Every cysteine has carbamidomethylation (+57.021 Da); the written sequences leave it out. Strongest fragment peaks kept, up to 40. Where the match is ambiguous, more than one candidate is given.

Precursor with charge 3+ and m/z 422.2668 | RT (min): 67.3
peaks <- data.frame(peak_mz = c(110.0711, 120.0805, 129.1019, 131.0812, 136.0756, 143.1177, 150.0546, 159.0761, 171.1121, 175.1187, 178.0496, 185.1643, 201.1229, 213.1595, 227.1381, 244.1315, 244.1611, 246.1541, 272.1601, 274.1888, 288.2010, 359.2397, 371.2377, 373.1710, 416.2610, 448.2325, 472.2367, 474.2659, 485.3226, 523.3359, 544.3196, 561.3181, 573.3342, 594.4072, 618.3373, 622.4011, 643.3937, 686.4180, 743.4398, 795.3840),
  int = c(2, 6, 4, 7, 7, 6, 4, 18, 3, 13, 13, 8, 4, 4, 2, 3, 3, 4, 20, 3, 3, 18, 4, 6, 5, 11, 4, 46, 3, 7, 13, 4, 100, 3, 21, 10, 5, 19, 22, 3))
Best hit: GRVPIVVGAGALR (confidence 99%)
Modified residues: none
Elemental formula: C56H101N19O14
Intensity explained: 18%
Backbone bonds with an ion: 7 of 12
Fragment annotation:
175.1187	y1
288.2010	y2
359.2397	y3
416.2610	y4
544.3196	y6
643.3937	y7
523.3359	b5
622.4011	b6
594.4072	a6
Probably mixed in: TGIVDLAR (2+, m/z 422.75): b2 159.0761, y2 246.1541, b3 272.1601, y4 474.2659, y5 573.3342, y6 686.4180, y7 743.4398

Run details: Proteins were proteolysed with trypsin. The instrument in this experiment was Orbitrap Exploris 480; ions were fragmented by HCD.